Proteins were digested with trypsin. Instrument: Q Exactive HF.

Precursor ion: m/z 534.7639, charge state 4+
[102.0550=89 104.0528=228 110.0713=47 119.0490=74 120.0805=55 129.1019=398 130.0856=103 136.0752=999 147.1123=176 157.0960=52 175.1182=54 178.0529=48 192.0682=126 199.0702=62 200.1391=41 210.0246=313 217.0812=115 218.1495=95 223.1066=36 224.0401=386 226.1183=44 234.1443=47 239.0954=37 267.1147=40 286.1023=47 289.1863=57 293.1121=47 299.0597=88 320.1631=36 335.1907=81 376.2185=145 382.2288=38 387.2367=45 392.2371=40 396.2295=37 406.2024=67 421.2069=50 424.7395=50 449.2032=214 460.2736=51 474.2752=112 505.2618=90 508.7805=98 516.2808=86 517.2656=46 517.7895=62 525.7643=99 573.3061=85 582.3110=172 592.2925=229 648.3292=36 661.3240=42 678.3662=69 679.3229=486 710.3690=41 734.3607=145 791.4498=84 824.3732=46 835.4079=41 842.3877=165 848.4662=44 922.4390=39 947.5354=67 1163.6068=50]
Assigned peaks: 147.1123 = y(1)+; 218.1495 = y(2)+; 289.1863 = y(3)+; 376.2185 = y(4)+; 505.2618 = y(5)+; 592.2925 = y(6)+; 679.3229 = y(7)+; 842.3877 = y(8)+; 200.1391 = b(2)+; 678.3662 = b(6)+; 791.4498 = b(7)+; 396.2295 = b(7)++; 848.4662 = b(8)+; 424.7395 = b(8)++; 947.5354 = b(9)+; 474.2752 = b(9)++; 517.7895 = b(10)++; 1163.6068 = b(11)+; 582.3110 = b(11)++; 129.1019 = y(1)-H2O+; 130.0856 = y(1)-NH3+; 824.3732 = y(8)-H2O+; 508.7805 = b(10)-H2O++; 573.3061 = b(11)-H2O++; 157.0960 = internal-GV; 199.0702 = internal-SE-H2O; 217.0812 = internal-SE; 102.0550 = E immonium; 104.0528 = M immonium; 110.0713 = H immonium; 136.0752 = Y immonium
Possible sequences:
- AKNHQVIGVSEMYSSESAAK | 0.99
Modified residues: none | Elemental formula: C90H146N26O32S | Calculated mass: 2135.0317 Da | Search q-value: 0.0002 | Precursor neutral mass: 2135.026 Da | Order not fixed by the main ion series: A1-K2, N3-V6